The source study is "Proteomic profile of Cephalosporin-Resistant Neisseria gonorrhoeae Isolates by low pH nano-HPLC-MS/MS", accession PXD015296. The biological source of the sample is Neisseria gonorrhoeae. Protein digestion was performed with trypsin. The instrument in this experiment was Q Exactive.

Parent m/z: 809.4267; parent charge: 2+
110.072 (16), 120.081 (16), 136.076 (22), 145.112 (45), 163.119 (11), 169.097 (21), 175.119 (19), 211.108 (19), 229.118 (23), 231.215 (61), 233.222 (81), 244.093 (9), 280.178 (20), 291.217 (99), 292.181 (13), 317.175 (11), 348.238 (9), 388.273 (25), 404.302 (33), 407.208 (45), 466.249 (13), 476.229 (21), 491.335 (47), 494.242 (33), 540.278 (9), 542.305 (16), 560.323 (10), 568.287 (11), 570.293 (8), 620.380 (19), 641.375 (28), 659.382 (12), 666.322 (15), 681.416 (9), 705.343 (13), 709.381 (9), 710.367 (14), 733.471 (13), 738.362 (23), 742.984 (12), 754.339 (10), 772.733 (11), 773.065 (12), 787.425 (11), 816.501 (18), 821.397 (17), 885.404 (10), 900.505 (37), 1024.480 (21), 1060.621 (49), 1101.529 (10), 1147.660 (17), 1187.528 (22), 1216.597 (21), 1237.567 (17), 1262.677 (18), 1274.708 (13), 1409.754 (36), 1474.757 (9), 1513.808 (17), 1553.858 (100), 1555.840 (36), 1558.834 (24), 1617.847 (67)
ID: [iTRAQ4plex]-FDSPFM[Oxidation]LESLK[iTRAQ4plex]
Match probability: 99%
Other possibilities: none in contention
Mass error: +1.5 ppm | Backbone bonds with an ion: 9 of 10 | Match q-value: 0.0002
Assignments:
110.072 16 ?
120.081 16 imm F
136.076 22 ?
145.112 45 intact tag
163.119 11 ?
169.097 21 ?
175.119 19 ?
211.108 19 ?
229.118 23 ?
231.215 61 ?
233.222 81 ?
244.093 9 ?
280.178 20 ?
291.217 99 y1
292.181 13 b1
317.175 11 ?
348.238 9 ?
388.273 25 ?
404.302 33 y2
407.208 45 b2
466.249 13 a3
476.229 21 b3-H2O
491.335 47 y3
494.242 33 b3
540.278 9 ?
542.305 16 ?
560.323 10 ?
568.287 11 ?
570.293 8 ?
620.380 19 y4
641.375 28 ?
659.382 12 ?
666.322 15 ?
681.416 9 ?
705.343 13 ?
709.381 9 ?
710.367 14 a5
733.471 13 y5
738.362 23 b5
742.984 12 ?
754.339 10 ?
772.733 11 ?
773.065 12 ?
787.425 11 ?
816.501 18 y6-CH4SO
821.397 17 b6-CH4SO
885.404 10 b6
900.505 37 ?
1024.480 21 ?
1060.621 49 y8-CH4SO
1101.529 10 ?
1147.660 17 y9-CH4SO
1187.528 22 ?
1216.597 21 ?
1237.567 17 ?
1262.677 18 ?
1274.708 13 ?
1409.754 36 ?
1474.757 9 ?
1513.808 17 ?
1553.858 100 ?
1555.840 36 ?
1558.834 24 ?
1617.847 67 ?